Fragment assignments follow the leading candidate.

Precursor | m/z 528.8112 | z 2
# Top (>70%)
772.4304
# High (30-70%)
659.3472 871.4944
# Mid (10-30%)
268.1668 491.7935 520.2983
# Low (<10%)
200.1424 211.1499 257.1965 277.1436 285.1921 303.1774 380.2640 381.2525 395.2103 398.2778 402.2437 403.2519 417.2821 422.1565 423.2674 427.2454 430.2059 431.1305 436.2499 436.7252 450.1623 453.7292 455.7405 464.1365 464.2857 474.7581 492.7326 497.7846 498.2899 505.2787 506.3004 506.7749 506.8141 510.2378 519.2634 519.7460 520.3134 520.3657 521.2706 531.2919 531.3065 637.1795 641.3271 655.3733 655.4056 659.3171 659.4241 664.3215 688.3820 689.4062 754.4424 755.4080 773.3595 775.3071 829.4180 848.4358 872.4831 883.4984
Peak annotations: 303.18 (y2 +QR), 402.24 (y3 +V), 659.35 (y5 +EQ), 772.43 (y6 +I), 871.49 (y7 +V), 436.25 (y7++), 285.19 (b2 +(cam)-KV), 398.28 (b3 +I), 655.37 (b5 +EQ), 754.44 (b6 +V), 641.33 (y5-H2O), 755.41 (y6-NH3), 427.25 (y7-H2O++), 268.17 (b2-NH3), 380.26 (b3-H2O), 381.25 (b3-NH3), 257.20 (a2), 520.30 (precursor-NH3++)
Ranking:
- (cam)-KVIEQVQR (55%)
- K(cam)VIEQVQR (30%)
Localization is not certain.

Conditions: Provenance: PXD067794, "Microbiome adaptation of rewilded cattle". In terms of species, the sample is from Bos taurus. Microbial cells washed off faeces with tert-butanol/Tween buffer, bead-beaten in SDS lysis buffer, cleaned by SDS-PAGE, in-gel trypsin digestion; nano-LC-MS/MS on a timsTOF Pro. Sample conditions: material: feces; setting: rewilded free-ranging herd, forest and coastal foraging; extract: microbial cell protein, in-gel tryptic digest. Digested with trypsin. Run on timsTOF Pro.